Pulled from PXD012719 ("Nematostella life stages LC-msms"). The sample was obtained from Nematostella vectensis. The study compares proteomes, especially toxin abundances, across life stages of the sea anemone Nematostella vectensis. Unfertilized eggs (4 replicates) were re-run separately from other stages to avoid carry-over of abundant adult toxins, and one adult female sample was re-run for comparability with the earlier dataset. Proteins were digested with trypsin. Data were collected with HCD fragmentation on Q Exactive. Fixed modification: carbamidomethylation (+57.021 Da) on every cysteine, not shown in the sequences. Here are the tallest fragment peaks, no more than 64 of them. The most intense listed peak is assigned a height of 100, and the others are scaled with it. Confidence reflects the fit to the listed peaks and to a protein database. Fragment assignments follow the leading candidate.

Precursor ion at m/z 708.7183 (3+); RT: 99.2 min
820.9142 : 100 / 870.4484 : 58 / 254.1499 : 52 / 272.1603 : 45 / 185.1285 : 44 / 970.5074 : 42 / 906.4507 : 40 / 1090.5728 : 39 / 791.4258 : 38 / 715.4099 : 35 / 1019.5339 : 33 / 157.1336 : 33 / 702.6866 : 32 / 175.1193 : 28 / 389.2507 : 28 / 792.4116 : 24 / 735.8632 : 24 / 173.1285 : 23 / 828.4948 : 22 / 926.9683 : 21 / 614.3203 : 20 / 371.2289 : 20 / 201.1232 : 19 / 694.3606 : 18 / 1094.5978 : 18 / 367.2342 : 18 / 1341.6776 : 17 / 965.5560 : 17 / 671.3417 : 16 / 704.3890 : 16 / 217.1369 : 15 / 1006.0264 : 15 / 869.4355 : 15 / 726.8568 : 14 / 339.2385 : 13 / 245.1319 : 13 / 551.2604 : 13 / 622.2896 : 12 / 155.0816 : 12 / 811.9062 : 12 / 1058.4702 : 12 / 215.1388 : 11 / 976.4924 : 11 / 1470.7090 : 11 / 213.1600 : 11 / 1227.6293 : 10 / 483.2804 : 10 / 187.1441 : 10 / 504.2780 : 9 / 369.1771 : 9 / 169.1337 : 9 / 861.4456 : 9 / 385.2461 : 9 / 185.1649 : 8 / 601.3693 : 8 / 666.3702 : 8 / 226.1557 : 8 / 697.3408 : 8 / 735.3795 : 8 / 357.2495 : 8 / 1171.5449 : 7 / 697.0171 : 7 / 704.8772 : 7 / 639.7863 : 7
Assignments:
y1: 175.1193
y3: 389.2507
y4: 504.2780
y6: 704.3890
y7: 791.4258
y8: 906.4507
y9: 1019.5339
y10: 1090.5728
y11: 1227.6293
y11²⁺: 614.3203
y13: 1341.6776
y13²⁺: 671.3417
y14: 1470.7090
y14²⁺: 735.8632
y15²⁺: 792.4116
y16²⁺: 820.9142
y17²⁺: 870.4484
y19²⁺: 970.5074
y20²⁺: 1006.0264
b2: 185.1285
b3: 272.1603
b4: 385.2461
y14-H2O²⁺: 726.8568
y16-H2O²⁺: 811.9062
y17-H2O²⁺: 861.4456
b3-H2O: 254.1499
b4-H2O: 367.2342
a2: 157.1336
a4: 357.2495
int(SL-CO): 173.1285
int(LV-CO): 185.1649
int(TL-CO): 187.1441
int(SL): 201.1232
int(LV): 213.1600
int(TL): 215.1388
int(ASLV): 371.2289
Proposed sequence: IASLVGIEGGHAIDSSLDTLR - 99%
Chemical formula: C91H154N26O32 | Calculated monoisotopic mass: 2123.1222 Da | Mass error: +5.1 ppm | Bond coverage: 17 of 20 | Protein: Dipeptidase (NEMVEDRAFT_v1g171453, A7SK00) | Organism: Nematostella vectensis | Measured neutral mass: 2123.133 Da